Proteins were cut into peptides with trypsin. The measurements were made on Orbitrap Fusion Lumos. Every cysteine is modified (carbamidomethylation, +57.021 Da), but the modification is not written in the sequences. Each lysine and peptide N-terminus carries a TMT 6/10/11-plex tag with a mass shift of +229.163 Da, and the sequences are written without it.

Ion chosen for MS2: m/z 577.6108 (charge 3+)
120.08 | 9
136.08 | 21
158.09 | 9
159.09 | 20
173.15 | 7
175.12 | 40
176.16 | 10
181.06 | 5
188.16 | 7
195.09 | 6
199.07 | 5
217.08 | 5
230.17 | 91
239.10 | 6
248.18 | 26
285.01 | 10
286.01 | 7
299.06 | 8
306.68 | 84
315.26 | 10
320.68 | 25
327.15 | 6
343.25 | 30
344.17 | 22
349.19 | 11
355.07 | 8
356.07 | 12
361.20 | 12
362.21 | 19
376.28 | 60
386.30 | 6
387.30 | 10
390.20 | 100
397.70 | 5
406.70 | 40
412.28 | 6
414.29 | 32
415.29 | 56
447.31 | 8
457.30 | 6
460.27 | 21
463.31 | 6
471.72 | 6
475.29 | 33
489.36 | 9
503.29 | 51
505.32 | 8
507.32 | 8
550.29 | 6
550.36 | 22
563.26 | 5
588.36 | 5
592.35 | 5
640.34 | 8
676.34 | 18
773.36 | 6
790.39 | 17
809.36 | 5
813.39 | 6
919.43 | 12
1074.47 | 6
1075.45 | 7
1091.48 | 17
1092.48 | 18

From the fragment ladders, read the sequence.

Converting the precursor at m/z 577.6108 (3+) to neutral mass gives 1729.811 Da.

y ladder from the C-terminus, baseline water + proton = 19.018:
y1 175.12: +156.10 = R
y2 361.20: +186.08 = W
y3 460.27: +99.07 = V
y5 676.34: +216.07 = maybe D + T, or E + S; order not shown
y6 790.39: +114.05 = N
y7 919.43: +129.04 = E
y9 1091.48: +172.05 = maybe D + G; order not shown
From the last y ion to the whole peptide (MH+): 639.34 = a gap (residues unknown)

b-ion ladder, read starting at the N-terminus, from a single proton (1.007):
b1 390.20: +389.19 = C(+57.02) with the terminal +229.16
b2 503.29: +113.09 = L/I
b3 640.34: +137.05 = H

Sequence with mass gaps: CLH(172.05 Da)EN(216.07 Da)VWR. L = Leu or Ile.

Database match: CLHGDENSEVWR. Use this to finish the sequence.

172.05 Da is GD, whose residues add up to 172.048.
216.07 Da is SE, whose residues add up to 216.075.
The whole peptide comes to 1729.805 Da, against 1729.811 measured.

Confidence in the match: 99%
Interpreted peaks: 158.09 y1-NH3, 159.09 immonium W, 175.12 y1, 195.09 HG internal, 199.07 SE-H2O internal, 217.08 SE internal, 230.17 tag ion, 320.68 b3²⁺, 344.17 y2-NH3, 349.19 b4²⁺, 361.20 y2, 362.21 a1, 390.20 b1, 397.70 b5-H2O²⁺, 406.70 b5²⁺, 460.27 y3, 475.29 a2, 503.29 b2, 640.34 b3, 676.34 y5, 773.36 y6-NH3, 790.39 y6, 919.43 y7, 1091.48 y9, 1092.48 y9 iso1